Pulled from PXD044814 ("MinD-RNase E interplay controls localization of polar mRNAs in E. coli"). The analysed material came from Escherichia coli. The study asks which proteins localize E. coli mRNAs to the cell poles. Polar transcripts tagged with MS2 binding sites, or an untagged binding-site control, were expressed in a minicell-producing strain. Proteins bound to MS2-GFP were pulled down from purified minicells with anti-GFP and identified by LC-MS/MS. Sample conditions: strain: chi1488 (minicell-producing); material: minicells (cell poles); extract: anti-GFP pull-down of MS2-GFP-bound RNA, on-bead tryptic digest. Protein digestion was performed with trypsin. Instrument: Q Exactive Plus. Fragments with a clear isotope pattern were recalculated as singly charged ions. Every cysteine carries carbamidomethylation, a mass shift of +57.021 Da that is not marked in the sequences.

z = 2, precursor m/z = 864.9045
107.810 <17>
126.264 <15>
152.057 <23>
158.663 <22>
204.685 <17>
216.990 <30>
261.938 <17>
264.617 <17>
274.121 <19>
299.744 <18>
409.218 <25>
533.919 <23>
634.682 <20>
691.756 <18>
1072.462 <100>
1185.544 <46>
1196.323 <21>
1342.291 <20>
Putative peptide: AAQCLLGENDFTSFR 60%; alternatively none of these 40%
Precursor neutral mass: 1727.794 Da
Ions assigned:
y3	409.218
b10	1072.462
y10	1185.544